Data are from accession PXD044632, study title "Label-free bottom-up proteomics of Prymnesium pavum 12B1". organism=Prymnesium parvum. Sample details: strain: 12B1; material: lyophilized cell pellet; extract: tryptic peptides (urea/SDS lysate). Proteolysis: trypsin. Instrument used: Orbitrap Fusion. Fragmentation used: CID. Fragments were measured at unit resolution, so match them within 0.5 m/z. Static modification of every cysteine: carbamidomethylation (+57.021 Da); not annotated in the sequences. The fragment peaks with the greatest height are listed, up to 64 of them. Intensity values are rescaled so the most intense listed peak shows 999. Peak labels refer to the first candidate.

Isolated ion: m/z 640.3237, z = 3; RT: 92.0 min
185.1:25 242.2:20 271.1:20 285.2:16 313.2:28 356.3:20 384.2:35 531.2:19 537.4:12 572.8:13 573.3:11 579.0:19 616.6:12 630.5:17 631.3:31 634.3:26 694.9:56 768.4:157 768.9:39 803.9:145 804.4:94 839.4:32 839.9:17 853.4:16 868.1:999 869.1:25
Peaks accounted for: [(694.9, "y13++"), (768.4, "y14++ +F"), (803.9, "y15++ +A"), (839.4, "y16++ +A"), (868.1, "y17++ +G"), (185.1, "b2 +AI"), (313.2, "b4 +GA"), (384.2, "b5 +A"), (356.3, "a5"), (634.3, "parent-H2O+++")]
Sequences that fit:
1) AIGAAFEDAYNHSLAGAIK, 90%
PTMs: none
Calculated mass: 1917.9585 Da
Precursor mass error: -4.8 ppm
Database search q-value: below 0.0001
Neutral mass: 1917.949 Da
Residues the ladder does not order: A1-I2, E7-K19